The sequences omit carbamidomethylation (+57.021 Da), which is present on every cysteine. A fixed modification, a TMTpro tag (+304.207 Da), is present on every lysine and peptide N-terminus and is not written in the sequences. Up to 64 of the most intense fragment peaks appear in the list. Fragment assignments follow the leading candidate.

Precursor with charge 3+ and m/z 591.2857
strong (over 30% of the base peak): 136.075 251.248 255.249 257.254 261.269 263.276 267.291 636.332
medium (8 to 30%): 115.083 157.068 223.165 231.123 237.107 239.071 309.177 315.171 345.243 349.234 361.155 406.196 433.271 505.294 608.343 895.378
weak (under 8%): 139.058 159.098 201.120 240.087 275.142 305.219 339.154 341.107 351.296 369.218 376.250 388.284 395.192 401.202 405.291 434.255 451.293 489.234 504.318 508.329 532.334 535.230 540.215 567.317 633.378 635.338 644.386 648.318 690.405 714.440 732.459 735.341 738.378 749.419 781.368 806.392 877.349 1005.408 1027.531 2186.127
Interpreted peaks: b1 434.255, b2 505.294, y4 535.230, a3 608.343, b3 636.332, y5 648.318, y6 735.341, b4 749.419, y7-H2O 877.349, y7 895.378, y8-H2O 1005.408
Candidates:
1. EAMIQCSLEACR (confidence 90%)
Modified residues: only the fixed ones
Molecular formula: C65[13C]7H123N19[15N]2O24S3
Share of listed intensity explained: 13%
Protein: Kanadaptin (Slc4a1ap, G3GW95)
Taxon: Cricetulus griseus

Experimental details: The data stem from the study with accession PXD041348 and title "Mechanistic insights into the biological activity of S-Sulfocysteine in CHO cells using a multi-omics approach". The sample originates from Cricetulus griseus. Protein digestion was performed with trypsin. The instrument in this experiment was timsTOF Pro.